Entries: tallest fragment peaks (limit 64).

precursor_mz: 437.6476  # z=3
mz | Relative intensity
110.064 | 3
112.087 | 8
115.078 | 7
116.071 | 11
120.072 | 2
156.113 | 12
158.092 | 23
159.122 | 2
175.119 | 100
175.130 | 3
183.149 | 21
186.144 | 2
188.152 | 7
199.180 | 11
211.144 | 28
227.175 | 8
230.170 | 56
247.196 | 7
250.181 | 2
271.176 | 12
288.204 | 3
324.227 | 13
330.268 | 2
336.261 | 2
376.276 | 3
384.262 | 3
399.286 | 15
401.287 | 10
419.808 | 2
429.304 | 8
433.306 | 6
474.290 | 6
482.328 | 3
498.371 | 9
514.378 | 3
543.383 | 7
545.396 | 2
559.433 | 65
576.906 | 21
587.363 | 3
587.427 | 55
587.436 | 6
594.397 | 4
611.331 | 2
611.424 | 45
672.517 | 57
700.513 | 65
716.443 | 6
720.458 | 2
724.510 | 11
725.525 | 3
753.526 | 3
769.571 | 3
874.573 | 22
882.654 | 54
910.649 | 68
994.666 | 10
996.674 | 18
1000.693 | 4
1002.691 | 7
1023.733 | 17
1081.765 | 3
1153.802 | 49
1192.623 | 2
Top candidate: (+229.16)-K(+229.16)IPIIIR (almost certain)
PTMs: a TMT 6/10/11-plex tag on the N-terminus and a TMT 6/10/11-plex tag on K1; Monoisotopic mass: 1309.9215 Da; Precursor error: -0.4 ppm; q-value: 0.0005; Precursor neutral mass: 1309.921 Da
Matched peaks: 112.087 = R-NH3 immonium | 158.092 = y1-NH3+ | 175.119 = y1+ | 183.149 = internal-IP-CO | 199.180 = internal-II-CO | 211.144 = internal-IP | 227.175 = internal-II | 230.170 = tag ion | 271.176 = y2-NH3+ | 288.204 = y2+ | 324.227 = internal-IPI | 384.262 = y3-NH3+ | 399.286 = b3++ | 401.287 = y3+ | 559.433 = a1+ | 587.427 = b1+ | 594.397 = y5-NH3+ | 611.424 = y5+ | 672.517 = a2+ | 700.513 = b2+ | 724.510 = y6+ | 769.571 = a3+ | 882.654 = a4+ | 910.649 = b4+ | 1023.733 = b5+

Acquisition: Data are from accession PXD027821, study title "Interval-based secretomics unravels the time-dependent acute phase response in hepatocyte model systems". The sample under study is from Homo sapiens. The sample: material: secretome (cell culture supernatant). Protease: trypsin. For these measurements the instrument was Q Exactive.